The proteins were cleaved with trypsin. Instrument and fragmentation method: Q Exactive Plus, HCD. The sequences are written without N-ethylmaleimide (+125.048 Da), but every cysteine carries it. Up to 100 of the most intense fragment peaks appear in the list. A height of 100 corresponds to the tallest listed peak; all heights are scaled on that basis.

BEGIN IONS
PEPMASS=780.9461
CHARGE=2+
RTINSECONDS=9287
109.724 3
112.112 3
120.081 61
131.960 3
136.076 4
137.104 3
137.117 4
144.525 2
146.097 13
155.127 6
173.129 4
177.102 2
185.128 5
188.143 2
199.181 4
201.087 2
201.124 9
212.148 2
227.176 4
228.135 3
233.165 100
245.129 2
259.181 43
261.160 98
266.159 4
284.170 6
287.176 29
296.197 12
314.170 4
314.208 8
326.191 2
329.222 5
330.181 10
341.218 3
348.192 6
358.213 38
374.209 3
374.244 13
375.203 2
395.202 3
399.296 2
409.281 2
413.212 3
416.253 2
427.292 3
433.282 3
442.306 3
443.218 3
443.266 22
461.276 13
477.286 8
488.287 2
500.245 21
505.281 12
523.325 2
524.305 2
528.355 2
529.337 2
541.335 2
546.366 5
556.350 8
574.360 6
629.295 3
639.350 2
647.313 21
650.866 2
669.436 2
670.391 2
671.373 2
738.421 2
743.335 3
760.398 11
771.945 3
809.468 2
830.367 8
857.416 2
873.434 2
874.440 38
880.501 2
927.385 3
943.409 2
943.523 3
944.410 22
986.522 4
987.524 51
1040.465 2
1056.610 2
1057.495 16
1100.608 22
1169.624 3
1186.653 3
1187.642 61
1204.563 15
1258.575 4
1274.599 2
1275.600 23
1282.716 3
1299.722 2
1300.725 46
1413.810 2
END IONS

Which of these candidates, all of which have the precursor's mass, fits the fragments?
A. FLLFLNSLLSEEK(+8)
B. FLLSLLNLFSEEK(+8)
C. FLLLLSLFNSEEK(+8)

Chosen: B (FLLSLLNLFSEEK(+8)). Matches among the b and y ions: 10 for A, 17 for B and 11 for C.

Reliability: 0.99
Peaks accounted for: immonium F 120.081, y(1)-H2O 137.117, y(1) 155.127, internal-LS-CO 173.129, internal-LL-CO 199.181, internal-LS 201.124, internal-LL 227.176, internal-LN 228.135, a(2) 233.165, b(2) 261.160, y(2)-H2O 266.159, y(2) 284.170, internal-LLS-H2O 296.197, internal-LLS 314.208, internal-LFS-H2O 330.181, internal-LLN 341.218, internal-LFS 348.192, b(3) 374.244, internal-NLF 375.203, y(3)-H2O 395.202, y(3) 413.212, internal-LLSL 427.292, a(4) 433.282, b(4)-H2O 443.266, b(4) 461.276, internal-LNLF 488.287, y(4) 500.245, a(5) 546.366, b(5)-H2O 556.350, b(5) 574.360, y(5) 647.313, y(11)++ 650.866, b(6)-H2O 669.436, y(6) 760.398, y(7)-NH3 857.416, y(7) 874.440, y(8) 987.524, y(9) 1100.608, y(10)-H2O 1169.624, y(10) 1187.642, y(11)-H2O 1282.716, y(11) 1300.725, y(12) 1413.810